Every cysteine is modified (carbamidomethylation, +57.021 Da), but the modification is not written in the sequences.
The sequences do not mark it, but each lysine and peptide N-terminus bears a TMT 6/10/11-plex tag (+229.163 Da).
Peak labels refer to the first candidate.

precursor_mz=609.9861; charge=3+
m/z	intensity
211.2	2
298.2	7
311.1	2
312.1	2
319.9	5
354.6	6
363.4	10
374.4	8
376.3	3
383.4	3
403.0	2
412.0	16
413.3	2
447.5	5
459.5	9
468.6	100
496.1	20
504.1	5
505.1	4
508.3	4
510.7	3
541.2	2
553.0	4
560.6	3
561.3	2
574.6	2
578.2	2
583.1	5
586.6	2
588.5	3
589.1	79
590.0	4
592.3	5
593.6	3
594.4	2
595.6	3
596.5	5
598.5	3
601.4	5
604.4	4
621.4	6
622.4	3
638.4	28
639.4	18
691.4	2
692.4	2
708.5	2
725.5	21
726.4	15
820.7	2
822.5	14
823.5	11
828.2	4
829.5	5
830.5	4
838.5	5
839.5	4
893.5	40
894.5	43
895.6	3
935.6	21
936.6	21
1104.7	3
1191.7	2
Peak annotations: 413.3 = y3+, 638.4 = y5+, 319.9 = y5++, 725.5 = y6+, 363.4 = y6++, 838.5 = y7+, 935.6 = y8+, 468.6 = y8++, 504.1 = y9++, 508.3 = b2+, 822.5 = b6+, 412.0 = b6++, 893.5 = b7+, 496.1 = b8++, 459.5 = y8-H2O++, 374.4 = y11+++ or b5-H2O++
Putative peptide: M(+15.99)MLSGGAPLSPQTHR
How sure: 0.95
Also possible: MM(+15.99)LSGGAPLSPQTHR [0.05]
The peaks do not settle the modification site.
Elemental formula: C74[13C]4H131N22[15N]O23S2
Precursor mass error: +1.7 ppm
Cleavages seen: 7 of 14
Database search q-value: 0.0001
Precursor neutral mass: 1826.936 Da

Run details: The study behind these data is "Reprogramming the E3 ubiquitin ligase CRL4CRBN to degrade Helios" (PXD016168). The sample is from Homo sapiens. Sample details: run type: fraction series; strain: Jurkat; material: cells; health: T-cell acute lymphoblastic leukemia cell line; time: 4 hours; tmt channels: vehicle (DMSO) x3, ALV1 1 µM, ALV2 1 µM; fraction: 21. Protein cleavage by trypsin. The instrument was Orbitrap Fusion Lumos, and the fragmentation method was CID. The fragment scans are low resolution (about ±0.5 m/z).